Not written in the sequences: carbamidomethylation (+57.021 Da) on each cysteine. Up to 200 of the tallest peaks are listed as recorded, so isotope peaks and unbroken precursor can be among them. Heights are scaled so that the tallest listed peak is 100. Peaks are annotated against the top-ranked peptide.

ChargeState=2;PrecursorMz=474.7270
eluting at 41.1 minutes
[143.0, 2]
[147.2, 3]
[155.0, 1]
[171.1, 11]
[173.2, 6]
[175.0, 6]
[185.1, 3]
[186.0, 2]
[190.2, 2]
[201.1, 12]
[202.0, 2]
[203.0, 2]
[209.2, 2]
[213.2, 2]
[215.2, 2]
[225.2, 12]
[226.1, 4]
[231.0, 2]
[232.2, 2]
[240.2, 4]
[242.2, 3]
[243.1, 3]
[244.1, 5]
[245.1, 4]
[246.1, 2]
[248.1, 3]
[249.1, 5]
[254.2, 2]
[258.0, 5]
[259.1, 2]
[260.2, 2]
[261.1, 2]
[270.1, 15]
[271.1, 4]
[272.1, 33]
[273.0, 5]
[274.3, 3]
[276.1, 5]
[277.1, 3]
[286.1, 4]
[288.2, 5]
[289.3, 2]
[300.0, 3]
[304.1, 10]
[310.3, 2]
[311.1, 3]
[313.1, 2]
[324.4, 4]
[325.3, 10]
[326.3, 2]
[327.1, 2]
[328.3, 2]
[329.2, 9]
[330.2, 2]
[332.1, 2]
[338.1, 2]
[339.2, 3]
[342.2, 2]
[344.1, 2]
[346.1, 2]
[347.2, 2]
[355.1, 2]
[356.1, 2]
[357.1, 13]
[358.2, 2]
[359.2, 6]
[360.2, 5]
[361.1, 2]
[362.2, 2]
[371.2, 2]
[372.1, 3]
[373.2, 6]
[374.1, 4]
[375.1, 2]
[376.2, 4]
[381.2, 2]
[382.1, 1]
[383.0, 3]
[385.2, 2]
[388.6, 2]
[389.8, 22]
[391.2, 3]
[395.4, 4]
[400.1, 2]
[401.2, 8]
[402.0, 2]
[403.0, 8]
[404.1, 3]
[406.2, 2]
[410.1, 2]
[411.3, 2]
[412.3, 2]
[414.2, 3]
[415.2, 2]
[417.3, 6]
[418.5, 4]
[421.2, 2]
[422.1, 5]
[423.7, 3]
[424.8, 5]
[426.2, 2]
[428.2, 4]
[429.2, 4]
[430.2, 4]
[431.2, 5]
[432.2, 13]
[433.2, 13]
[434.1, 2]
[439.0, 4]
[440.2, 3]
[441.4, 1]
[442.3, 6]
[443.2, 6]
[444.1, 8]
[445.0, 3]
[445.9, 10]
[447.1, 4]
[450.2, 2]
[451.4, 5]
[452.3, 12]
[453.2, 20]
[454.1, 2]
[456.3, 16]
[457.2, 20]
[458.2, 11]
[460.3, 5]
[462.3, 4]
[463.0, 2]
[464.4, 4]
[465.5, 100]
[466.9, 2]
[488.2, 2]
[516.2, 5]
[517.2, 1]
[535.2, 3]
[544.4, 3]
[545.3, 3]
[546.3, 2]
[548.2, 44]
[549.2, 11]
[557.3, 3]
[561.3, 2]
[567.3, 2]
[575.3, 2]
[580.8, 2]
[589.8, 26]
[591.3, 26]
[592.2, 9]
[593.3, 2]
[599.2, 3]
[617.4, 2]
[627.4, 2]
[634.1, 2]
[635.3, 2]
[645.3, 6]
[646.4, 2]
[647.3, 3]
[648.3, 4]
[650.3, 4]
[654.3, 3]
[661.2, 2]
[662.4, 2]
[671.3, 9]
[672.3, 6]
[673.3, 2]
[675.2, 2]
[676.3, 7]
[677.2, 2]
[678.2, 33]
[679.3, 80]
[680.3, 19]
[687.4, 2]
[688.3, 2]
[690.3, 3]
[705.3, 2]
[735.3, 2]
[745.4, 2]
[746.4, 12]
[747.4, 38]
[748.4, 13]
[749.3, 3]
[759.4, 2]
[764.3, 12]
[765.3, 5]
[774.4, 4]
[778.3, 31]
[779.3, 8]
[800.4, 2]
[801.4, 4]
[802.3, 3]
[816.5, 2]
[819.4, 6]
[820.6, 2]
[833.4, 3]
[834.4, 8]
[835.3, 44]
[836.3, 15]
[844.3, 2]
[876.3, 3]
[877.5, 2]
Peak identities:
171.1,b2+
175.0,y1+
242.2,a3+
270.1,b3+
304.1,y2+
389.8,y6++
401.2,b4+
402.0,b4+ iso1
433.2,y3+
434.1,y3+ iso1
465.5,prec-H2O++
516.2,b5+
517.2,b5+ iso1
548.2,y4+
549.2,y4+ iso1
645.3,b6+
646.4,b6+ iso1
661.2,y5-H2O+
679.3,y5+
680.3,y5+ iso1
774.4,b7+
778.3,y6+
779.3,y6+ iso1
835.3,y7+
836.3,y7+ iso1
Suggested sequence: IGVMDEER
Estimated confidence: high
Modified residues: none | Molecular formula: C38H65N11O15S | Theoretical neutral mass: 947.4382 Da | Mass error: +1.3 ppm | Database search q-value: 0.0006 | Protein: Malate synthase G (glcB, A0A7V9Z887) | Location: 426-433 | Precursor neutral mass: 947.439 Da

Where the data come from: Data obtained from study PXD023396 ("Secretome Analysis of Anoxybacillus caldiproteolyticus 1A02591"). Sample source (organism): Thermaerobacillus caldiproteolyticus. Sample conditions: strain: 1A02591; material: culture supernatant (secretome); medium: casein medium (0.3% casein, 0.2% yeast extract, artificial seawater, pH 7.5); time: 12 h growth at 55°C; extract: TCA/acetone precipitated proteins, trypsin digest; genome: JAEILW000000000. Peptides were generated by digestion with trypsin. Data were collected with CID fragmentation on LTQ Orbitrap Elite. MS2 resolution: low (0.5 m/z tolerance).